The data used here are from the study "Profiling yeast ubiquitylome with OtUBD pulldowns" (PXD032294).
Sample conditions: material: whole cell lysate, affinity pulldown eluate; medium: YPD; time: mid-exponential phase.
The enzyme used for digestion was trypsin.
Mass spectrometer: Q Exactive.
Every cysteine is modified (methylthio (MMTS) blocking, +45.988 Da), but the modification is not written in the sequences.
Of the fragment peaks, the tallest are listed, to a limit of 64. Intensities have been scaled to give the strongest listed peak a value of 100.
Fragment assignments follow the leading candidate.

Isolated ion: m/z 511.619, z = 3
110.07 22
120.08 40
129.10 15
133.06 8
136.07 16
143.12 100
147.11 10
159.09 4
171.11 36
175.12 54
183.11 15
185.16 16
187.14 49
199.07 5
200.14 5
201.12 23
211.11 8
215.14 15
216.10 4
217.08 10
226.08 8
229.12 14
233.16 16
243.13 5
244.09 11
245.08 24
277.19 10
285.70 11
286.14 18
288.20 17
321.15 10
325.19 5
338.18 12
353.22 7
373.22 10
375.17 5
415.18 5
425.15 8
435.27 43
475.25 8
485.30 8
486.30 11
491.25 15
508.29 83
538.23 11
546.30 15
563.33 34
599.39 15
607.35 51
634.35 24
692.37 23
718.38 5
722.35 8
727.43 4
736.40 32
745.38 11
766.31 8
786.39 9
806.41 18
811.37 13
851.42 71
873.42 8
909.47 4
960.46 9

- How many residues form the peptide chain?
  12 residues long.

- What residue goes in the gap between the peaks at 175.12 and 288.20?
  For a gap of 113.08, the match is leucine or isoleucine (L/I), with residue mass 113.08.

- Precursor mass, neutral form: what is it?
  The expression (m/z − 1.00728) × 3 evaluates to 1531.835 Da.

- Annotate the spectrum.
  175.12	y1
288.20	y2
435.27	y3
563.33	y4
692.37	y5
806.41	y6
129.10	b2(2+)
485.30	b4
727.43	b6
546.30	y4-NH3
338.18	y5-NH3(2+)
120.08	imm. F

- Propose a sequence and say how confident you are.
  KKDLLENEQFLR, almost certain, 99%

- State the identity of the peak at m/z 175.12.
  You are looking at y1 at m/z 175.12, which corresponds to the last residue (R), charge 1+.

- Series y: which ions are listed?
  y1, y2, y3, y4, y5 and y6.